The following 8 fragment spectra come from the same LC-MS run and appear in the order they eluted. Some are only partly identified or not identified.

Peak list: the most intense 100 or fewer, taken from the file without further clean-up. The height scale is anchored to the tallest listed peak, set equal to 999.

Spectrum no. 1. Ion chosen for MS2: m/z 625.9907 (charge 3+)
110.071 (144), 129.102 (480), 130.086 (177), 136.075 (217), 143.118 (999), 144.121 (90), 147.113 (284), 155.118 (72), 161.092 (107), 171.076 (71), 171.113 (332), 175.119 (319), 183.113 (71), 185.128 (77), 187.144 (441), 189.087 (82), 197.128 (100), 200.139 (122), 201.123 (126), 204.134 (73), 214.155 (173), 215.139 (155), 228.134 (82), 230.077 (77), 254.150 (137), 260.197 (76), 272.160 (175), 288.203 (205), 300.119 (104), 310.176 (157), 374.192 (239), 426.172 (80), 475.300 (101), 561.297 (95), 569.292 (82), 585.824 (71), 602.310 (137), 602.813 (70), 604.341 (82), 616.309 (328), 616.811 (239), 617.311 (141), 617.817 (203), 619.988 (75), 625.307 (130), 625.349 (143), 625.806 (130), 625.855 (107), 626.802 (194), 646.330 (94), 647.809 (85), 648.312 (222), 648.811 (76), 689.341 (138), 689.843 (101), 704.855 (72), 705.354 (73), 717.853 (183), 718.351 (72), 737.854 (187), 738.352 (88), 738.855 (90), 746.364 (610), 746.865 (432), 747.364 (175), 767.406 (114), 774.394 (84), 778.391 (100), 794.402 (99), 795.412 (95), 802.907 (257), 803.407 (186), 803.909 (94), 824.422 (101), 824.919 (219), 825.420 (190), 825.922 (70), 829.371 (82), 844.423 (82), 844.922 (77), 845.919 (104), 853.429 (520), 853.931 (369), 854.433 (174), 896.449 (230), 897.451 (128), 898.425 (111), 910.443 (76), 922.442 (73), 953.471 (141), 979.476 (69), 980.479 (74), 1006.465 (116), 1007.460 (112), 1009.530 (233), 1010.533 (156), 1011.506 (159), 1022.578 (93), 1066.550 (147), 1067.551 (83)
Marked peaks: y1 +R at 175.119, y4 +TAK at 475.300, y5 +E at 604.341, y6 +Y at 767.406, y7 +E at 896.449, y8 +I at 1009.530, y9^2+ +H(+57.02) at 602.310, y11^2+ +SS at 689.341, y12^2+ +N at 746.364, y13^2+ +I at 802.907, y14^2+ +T at 853.429, b2 +GI at 171.113, b3 +T at 272.160, y12-NH3^2+ at 737.854, y14-H2O^2+ at 844.423, b3-H2O at 254.150, b6-NH3 at 569.292, a2 at 143.118, precursor-H2O^3+ at 619.988, int. IT-CO at 187.144, int. IT-H2O at 197.128, int. AK at 200.139, int. IT at 215.139, int. IN at 228.134, imm(H) at 110.071, imm(Y) at 136.075, a2 M+1 at 144.121, y9^2+ M+1 at 602.813, y11^2+ M+1 at 689.843, y12-NH3^2+ M+1 at 738.352, y12-NH3^2+ M+2 at 738.855, y12^2+ M+1 at 746.865, y12^2+ M+2 at 747.364, y13^2+ M+1 at 803.407, y13^2+ M+2 at 803.909, y14-H2O^2+ M+1 at 844.922, y14^2+ M+1 at 853.931, y14^2+ M+2 at 854.433, y7 M+1 at 897.451, y8 M+1 at 1010.533
Best hit: GITINSSH(+57.02)IEYETAKR, leaning

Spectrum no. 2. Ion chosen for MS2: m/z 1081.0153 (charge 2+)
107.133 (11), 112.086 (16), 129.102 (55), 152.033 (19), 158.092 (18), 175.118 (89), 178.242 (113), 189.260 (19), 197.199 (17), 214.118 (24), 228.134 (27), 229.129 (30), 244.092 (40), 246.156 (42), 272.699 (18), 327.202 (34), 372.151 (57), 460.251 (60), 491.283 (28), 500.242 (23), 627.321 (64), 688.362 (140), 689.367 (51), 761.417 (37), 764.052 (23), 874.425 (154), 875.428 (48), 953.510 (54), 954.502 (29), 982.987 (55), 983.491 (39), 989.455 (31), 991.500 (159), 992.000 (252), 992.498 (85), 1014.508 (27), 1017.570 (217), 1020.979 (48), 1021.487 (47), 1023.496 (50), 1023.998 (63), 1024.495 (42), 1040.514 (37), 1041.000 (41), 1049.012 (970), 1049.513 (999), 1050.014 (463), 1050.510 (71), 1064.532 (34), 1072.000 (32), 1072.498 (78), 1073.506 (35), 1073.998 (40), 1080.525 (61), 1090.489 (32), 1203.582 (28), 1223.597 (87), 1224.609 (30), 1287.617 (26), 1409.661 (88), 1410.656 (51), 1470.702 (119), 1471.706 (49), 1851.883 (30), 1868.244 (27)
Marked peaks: y1 +R at 175.118, y2 +A at 246.156, y4 +AE(+14.02) at 460.251, y6 +VE at 688.362, y8 +AD at 874.425, y9 +D at 989.455, y10 +T at 1090.489, y11 +I at 1203.582, y18^2+ at 1023.496, b2 +DQ at 244.092, b3 +Q at 372.151, b5 +VR at 627.321, y1-NH3 at 158.092, y2-NH3 at 229.129, y14-CH4SO at 1470.702, y18-CH4SO^2+ at 991.500, b11-CH4SO at 1223.597, b13-CH4SO at 1409.661, precursor-CH4SO^2+ at 1049.012, precursor-H2O^2+ at 1072.000, precursor-NH3^2+ at 1072.498, imm(R-NH3) at 112.086, y6 M+1 at 689.367, y8 M+1 at 875.428, y18-CH4SO^2+ M+1 at 992.000, y18-CH4SO^2+ M+2 at 992.498, y18^2+ M+1 at 1023.998, y18^2+ M+2 at 1024.495, precursor-CH4SO^2+ M+1 at 1049.513, precursor-CH4SO^2+ M+2 at 1050.014, precursor-CH4SO^2+ M+3 at 1050.510, b11-CH4SO M+1 at 1224.609, b13-CH4SO M+1 at 1410.656, y14-CH4SO M+1 at 1471.706
Best hit: DQQVRPSM(+15.99)ITDADVEAE(+14.02)AR, fairly confident
Elemental formula: C87H145N27O35S
Calculated monoisotopic mass: 2160.0117 Da
Cleavages seen: 12 of 18

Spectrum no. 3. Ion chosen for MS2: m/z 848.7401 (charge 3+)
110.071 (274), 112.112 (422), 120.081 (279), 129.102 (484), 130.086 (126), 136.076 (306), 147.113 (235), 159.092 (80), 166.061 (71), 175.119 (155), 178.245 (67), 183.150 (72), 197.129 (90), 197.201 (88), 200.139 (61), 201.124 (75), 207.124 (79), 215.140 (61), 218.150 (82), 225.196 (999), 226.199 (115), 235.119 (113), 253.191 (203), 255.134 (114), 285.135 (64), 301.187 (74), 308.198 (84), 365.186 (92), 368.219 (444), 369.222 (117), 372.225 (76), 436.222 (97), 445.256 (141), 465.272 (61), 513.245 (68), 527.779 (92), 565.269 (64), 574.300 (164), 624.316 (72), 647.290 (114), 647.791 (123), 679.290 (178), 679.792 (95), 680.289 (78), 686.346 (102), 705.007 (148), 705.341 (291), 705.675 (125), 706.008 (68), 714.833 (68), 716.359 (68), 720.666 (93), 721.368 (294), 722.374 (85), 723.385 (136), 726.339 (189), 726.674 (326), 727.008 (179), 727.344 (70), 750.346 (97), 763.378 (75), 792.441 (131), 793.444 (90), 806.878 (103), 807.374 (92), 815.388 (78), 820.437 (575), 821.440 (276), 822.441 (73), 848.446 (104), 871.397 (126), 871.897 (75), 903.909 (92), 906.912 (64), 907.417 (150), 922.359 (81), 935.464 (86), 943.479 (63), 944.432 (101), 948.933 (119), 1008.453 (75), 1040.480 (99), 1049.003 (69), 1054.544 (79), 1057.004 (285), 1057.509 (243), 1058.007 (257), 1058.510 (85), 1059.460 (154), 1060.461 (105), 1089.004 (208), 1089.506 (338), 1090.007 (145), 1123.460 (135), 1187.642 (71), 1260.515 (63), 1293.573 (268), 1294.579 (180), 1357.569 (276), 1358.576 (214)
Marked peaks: y1 +K at 147.113, y2 +A at 218.150, y3 +M(+15.99) at 365.186, y4 +A at 436.222, y5 +E at 565.269, y7 +GQ at 750.346, y10 +DEE at 1123.460, y11 +H at 1260.515, y12 +P at 1357.569, y12^2+ at 679.290, y18^2+ at 1040.480, y19^2+ +P at 1089.004, y19^3+ at 726.339, b2 +(+26.02)-LL at 253.191, b3 +D at 368.219, b4 +P at 465.272, b10 at 1187.642, y1-H2O at 129.102, y1-NH3 at 130.086, y2-H2O at 200.139, y2-NH3 at 201.124, y3-CH4SO at 301.187, y4-CH4SO at 372.225, y7-CH4SO at 686.346, y8-CH4SO at 815.388, y9-CH4SO at 944.432, y10-CH4SO at 1059.460, y12-CH4SO at 1293.573, y12-CH4SO^2+ at 647.290, y19-CH4SO^2+ at 1057.004, a1 at 112.112, a2 at 225.196, int. PPL at 308.198, int. PPLH at 445.256, int. HEFV at 513.245, int. PPLHE at 574.300, int. PLHEF at 624.316, int. PPLHEF at 721.368, int. PLHEFV at 723.385, imm(H) at 110.071, imm(F) at 120.081, a2 M+1 at 226.199, b3 M+1 at 369.222, y12-CH4SO^2+ M+1 at 647.791, y12^2+ M+1 at 679.792, y12^2+ M+2 at 680.289, int. PPLHEF M+1 at 722.374, y19^3+ M+1 at 726.674, y19^3+ M+2 at 727.008, y19^3+ M+3 at 727.344, y19-CH4SO^2+ M+1 at 1057.509, y19-CH4SO^2+ M+2 at 1058.007, y19-CH4SO^2+ M+3 at 1058.510, y10-CH4SO M+1 at 1060.461, y19^2+ M+1 at 1089.506, y19^2+ M+2 at 1090.007, y12-CH4SO M+1 at 1294.579, y12 M+1 at 1358.576
Best hit: (+26.02)-LLDPPLHEFVPHDEEGQEAM(+15.99)AK, fairly confident
Calculated monoisotopic mass: 2543.2002 Da
Cleavages seen: 12 of 21

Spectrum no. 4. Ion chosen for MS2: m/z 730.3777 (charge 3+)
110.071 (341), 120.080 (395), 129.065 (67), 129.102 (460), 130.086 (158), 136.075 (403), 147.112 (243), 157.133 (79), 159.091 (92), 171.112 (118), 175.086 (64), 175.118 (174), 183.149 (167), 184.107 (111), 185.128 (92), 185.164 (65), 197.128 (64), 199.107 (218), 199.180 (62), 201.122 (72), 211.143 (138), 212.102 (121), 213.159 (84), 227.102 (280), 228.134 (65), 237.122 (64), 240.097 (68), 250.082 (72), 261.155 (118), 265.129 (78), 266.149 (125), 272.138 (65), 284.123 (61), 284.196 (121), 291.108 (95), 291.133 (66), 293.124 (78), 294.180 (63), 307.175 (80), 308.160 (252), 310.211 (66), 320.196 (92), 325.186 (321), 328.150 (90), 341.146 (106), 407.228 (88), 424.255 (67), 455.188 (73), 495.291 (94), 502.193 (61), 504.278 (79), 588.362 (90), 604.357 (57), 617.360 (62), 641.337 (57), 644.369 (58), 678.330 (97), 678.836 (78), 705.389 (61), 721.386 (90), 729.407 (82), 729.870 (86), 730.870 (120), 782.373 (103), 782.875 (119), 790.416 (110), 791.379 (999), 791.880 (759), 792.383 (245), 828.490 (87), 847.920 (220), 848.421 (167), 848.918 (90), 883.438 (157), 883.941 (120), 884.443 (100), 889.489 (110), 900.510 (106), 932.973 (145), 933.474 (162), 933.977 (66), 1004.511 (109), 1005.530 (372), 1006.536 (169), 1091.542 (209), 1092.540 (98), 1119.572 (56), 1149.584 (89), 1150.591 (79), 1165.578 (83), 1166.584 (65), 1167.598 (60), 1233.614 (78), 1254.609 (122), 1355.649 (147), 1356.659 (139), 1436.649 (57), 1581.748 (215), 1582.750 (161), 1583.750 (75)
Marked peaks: no assignments
Best hit: unidentified

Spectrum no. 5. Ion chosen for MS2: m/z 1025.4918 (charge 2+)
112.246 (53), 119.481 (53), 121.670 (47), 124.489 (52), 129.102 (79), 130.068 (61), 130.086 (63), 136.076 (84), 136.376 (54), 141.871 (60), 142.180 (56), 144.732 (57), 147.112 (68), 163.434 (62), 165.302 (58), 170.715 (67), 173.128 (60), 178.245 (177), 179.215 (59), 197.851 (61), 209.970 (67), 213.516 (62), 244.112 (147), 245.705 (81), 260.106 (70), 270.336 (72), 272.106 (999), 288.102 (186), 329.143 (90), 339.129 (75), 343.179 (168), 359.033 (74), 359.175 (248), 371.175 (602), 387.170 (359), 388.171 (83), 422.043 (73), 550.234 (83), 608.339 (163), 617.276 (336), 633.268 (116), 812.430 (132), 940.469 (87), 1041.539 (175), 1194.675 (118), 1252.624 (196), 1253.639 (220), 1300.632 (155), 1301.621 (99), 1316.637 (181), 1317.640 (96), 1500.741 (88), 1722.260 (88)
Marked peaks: y1 +K at 147.112, y5 at 608.339, y7 +GF at 812.430, y9 +TQ at 1041.539, y12 +GMA at 1300.632, y14 +TV at 1500.741, b2 +(+26.02)-M(+15.99)N at 288.102, b3 +V at 387.170, b4 +Y at 550.234, y1-H2O at 129.102, y1-NH3 at 130.086, b5-H2O at 633.268, a2 at 260.106, a3 at 359.175, imm(Y) at 136.076, b3 M+1 at 388.171
Best hit: (+26.02)-M(+15.99)NVYTVGMATQGFANYLK, doubtful

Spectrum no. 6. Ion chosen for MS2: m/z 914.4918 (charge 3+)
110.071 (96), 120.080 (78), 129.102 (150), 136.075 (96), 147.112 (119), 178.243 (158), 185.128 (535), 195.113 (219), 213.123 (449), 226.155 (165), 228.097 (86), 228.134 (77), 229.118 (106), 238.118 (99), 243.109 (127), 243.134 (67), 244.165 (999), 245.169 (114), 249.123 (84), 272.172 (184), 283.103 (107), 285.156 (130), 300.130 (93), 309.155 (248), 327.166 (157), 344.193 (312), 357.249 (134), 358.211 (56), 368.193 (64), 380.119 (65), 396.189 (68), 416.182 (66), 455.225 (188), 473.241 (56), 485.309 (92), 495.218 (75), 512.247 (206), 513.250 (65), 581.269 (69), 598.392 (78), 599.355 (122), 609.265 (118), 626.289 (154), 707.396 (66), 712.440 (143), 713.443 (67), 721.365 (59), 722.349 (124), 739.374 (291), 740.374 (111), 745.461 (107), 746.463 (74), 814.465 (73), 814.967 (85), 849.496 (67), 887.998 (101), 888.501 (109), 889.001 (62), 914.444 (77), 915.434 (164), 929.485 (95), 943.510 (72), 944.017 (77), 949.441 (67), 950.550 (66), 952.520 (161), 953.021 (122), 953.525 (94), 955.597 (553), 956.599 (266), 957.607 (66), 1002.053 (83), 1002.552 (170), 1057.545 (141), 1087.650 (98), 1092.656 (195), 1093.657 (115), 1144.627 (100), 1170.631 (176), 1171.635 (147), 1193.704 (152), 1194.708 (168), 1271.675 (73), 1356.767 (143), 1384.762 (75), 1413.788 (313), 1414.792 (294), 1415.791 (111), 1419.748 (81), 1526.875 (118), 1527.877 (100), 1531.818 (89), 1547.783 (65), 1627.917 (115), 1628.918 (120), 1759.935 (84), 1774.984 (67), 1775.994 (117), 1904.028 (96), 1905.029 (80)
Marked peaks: y1 +K at 147.112, y2 +P at 244.165, y3 +L at 357.249, y4 +Q at 485.309, y5 +L at 598.392, y6 +F at 745.461, y8 +PI at 955.597, y9 +H at 1092.656, y10 +T at 1193.704, y11 +Y at 1356.767, y12 +G at 1413.788, y12^2+ at 707.396, y13 +L at 1526.875, y14 +T at 1627.917, y14^2+ at 814.465, y15 +F at 1774.984, y15^2+ at 887.998, y16 +E at 1904.028, y16^2+ at 952.520, y17^2+ +V at 1002.053, b2 +(+26.02)-VS at 213.123, b3 +N at 327.166, b4 +Q at 455.225, b5 +G at 512.247, b6 +N at 626.289, b7 +L at 739.374, y1-H2O at 129.102, y2-H2O at 226.155, y16-H2O^2+ at 943.510, b2-H2O at 195.113, b3-H2O at 309.155, b5-NH3 at 495.218, b6-NH3 at 609.265, b7-H2O at 721.365, b7-NH3 at 722.349, a2 at 185.128, int. NL at 228.134, int. VE at 229.118, int. NQ at 243.109, int. FT at 249.123, int. GNL at 285.156, int. NQG at 300.130, int. PIF at 358.211, int. PIFLQ at 599.355, int. PIFLQL at 712.440, imm(H) at 110.071, imm(F) at 120.080, imm(Y) at 136.075, y2 M+1 at 245.169, b5 M+1 at 513.250, int. PIFLQL M+1 at 713.443, b7 M+1 at 740.374, y6 M+1 at 746.463, y14^2+ M+1 at 814.967, y15^2+ M+1 at 888.501, y15^2+ M+2 at 889.001, y16-H2O^2+ M+1 at 944.017, y16^2+ M+1 at 953.021, y16^2+ M+2 at 953.525, y8 M+1 at 956.599, y8 M+2 at 957.607, y17^2+ M+1 at 1002.552, y9 M+1 at 1093.657, y10 M+1 at 1194.708, y12 M+1 at 1414.792, y12 M+2 at 1415.791, y13 M+1 at 1527.877, y14 M+1 at 1628.918, y15 M+1 at 1775.994, y16 M+1 at 1905.029
Best hit: (+26.02)-VSNQGNLVEFTLGYTHPIFLQLPK, fairly confident
Calculated monoisotopic mass: 2740.4588 Da
Cleavages seen: 21 of 23
Protein match: Large ribosomal subunit protein uL6 (rplF, A0A2A6EDS4)
Taxon: Prevotella intermedia

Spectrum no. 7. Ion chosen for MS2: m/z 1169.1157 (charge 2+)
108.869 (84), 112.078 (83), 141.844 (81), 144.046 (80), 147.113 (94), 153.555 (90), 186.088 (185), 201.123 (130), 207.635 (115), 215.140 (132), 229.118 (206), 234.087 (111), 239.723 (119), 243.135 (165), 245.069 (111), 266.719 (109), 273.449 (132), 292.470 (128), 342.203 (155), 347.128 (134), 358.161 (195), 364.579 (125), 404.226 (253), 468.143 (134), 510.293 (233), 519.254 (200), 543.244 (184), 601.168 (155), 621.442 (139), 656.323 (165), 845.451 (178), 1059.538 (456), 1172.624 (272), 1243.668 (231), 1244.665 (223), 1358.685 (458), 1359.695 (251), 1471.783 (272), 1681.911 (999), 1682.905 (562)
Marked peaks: y3 +TQR at 404.226, y4 +D at 519.254, y7 +NVI at 845.451, y9 +AE(+14.02) at 1059.538, y10 +I at 1172.624, y11 +A at 1243.668, y12 +D at 1358.685, y13 +I at 1471.783, y15 +PI at 1681.911, b2 +ID at 229.118, b3 +L at 342.203, b6 +EGQ at 656.323, a2 at 201.123, int. GQ at 186.088, int. LE-CO at 215.140, int. LE at 243.135, int. DLE at 358.161, int. PIIDA at 510.293, y11 M+1 at 1244.665, y12 M+1 at 1359.695, y15 M+1 at 1682.905
Best hit: IDLEGQPIIDAIAE(+14.02)NVIDTQR, fairly confident
Elemental formula: C101H169N27O36
Calculated monoisotopic mass: 2336.2224 Da
Cleavages seen: 11 of 20

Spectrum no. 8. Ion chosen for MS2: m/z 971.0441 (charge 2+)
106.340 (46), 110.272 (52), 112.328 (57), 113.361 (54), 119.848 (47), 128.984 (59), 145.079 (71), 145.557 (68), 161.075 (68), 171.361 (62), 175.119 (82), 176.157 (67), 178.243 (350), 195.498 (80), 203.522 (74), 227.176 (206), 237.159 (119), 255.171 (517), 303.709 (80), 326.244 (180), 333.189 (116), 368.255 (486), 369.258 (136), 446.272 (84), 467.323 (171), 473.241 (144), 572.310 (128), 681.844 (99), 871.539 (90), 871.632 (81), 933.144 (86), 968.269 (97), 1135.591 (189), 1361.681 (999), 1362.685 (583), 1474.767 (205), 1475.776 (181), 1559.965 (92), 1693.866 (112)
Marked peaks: y1 +R at 175.119, y3 +SA at 333.189, y4 +L at 446.272, y10 at 1135.591, y12 +PE at 1361.681, y13 +L at 1474.767, b2 +(+42.01)-VL at 255.171, b3 +L at 368.255, b4 +V at 467.323, b2-H2O at 237.159, a2 at 227.176, int. LLV at 326.244, b3 M+1 at 369.258, y12 M+1 at 1362.685, y13 M+1 at 1475.776
Best hit: (+42.01)-VLLVLPEAQNNVYLSAR, fairly confident
Elemental formula: C88H145N23O26
Calculated monoisotopic mass: 1940.0731 Da
Cleavages seen: 8 of 16
Protein match: Large ribosomal subunit protein uL4 (rplD, A0A0S3UJA6)
Taxon: Prevotella intermedia

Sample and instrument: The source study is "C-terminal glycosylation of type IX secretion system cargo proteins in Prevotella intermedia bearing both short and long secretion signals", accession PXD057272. Sample species: Prevotella intermedia ATCC 25611 = DSM 20706. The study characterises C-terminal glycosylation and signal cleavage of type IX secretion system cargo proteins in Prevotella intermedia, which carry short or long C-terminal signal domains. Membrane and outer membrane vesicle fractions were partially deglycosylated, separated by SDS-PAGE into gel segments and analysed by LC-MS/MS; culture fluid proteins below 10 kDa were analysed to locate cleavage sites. Experimental condition: strain: ATCC 25611; medium: brain-heart infusion and tryptic soy broth with hemin, vitamin K and cysteine; time: 24 h growth. Protein cleavage by trypsin. What were the spectra measured on? Orbitrap Fusion Lumos.